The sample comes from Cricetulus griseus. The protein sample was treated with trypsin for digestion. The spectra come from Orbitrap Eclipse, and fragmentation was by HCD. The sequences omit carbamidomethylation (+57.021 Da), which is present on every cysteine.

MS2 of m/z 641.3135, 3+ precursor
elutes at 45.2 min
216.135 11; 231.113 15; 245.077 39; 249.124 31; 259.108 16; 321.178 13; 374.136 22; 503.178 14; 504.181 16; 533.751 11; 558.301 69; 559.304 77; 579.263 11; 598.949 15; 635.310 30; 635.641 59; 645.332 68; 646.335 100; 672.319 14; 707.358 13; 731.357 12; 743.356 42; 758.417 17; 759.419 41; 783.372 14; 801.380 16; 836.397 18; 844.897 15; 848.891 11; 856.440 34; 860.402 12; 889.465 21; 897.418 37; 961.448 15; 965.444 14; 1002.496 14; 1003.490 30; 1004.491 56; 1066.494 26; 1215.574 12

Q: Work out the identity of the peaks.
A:
  216.135 y2-H2O
  321.178 y3
  533.751 y9 2+
  579.263 y5
  635.310 p-H2O 3+
  635.641 p-NH3 3+
  672.319 b5
  707.358 y6
  743.356 b6
  783.372 y13 2+
  801.380 b13 2+
  836.397 y7
  844.897 b14 2+
  848.891 y14 2+
  856.440 b7
  897.418 y15 2+
  965.444 y8
  1066.494 y9
  1215.574 b10

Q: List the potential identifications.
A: KPMWEALTEEKEESKS
Confidence: 0.99

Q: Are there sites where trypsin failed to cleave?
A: Missed cleavage count: 2; located after K11 and K15.